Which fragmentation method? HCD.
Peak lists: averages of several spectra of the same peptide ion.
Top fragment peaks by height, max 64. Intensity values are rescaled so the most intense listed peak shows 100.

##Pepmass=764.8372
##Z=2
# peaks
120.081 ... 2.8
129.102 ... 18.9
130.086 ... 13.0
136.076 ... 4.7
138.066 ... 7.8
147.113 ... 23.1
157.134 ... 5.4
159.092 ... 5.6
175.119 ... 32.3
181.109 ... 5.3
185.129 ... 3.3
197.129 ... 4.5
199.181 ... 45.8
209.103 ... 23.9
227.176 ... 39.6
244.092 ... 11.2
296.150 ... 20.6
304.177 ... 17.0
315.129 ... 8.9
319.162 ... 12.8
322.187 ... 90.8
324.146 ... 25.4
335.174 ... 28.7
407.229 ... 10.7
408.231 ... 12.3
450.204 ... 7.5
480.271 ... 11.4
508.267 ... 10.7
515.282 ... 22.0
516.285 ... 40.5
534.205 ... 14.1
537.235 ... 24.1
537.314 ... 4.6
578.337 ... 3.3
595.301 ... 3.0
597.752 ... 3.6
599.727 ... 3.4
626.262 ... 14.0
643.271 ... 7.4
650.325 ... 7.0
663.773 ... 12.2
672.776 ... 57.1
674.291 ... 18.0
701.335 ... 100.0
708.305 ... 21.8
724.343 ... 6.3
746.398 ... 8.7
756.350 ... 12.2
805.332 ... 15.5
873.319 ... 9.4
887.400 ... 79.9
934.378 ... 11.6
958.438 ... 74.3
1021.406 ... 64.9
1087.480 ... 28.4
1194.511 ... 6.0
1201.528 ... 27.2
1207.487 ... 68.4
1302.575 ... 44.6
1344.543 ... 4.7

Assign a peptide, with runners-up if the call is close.
IAHWSEMHSDGMK
Probability correct: 99%
Also possible: none in contention

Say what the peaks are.
  322.19 b3
  1207.49 y10
  1021.41 y9
  672.78 y11^2
  335.17 y3
  324.15 internal-HW
  537.24 y5
  209.10 internal-AH
  147.11 y1
  708.31 y12^2
  296.15 internal-HW-28
  129.10 y1-18
  674.29 y6
  304.18 b3-18
  805.33 y7
  534.21 internal-WSEM
  626.26 b11^2
  130.09 y1-17
  663.77 y11-18^2
  934.38 y8
  480.27 a4
  508.27 b4
  450.20 y4
  724.34 b6
  1194.51 b10
  159.09 immonium W
  157.13 a2
  181.11 internal-AH-28
  1344.54 y11
  597.75 b10^2
  185.13 b2
  595.30 b5

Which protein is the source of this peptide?
Citrate synthase (gltA, P0ABH7), residues 393 to 405.

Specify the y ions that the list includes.
y1, y3, y4, y5, y6, y7, y8, y9, y10, y11 and y12.

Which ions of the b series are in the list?
b2, b3, b4, b5, b6, b10 and b11.

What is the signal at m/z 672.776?
m/z 672.776, ion y11^2, the last 11 residues (HWSEMHSDGMK), charge 2+.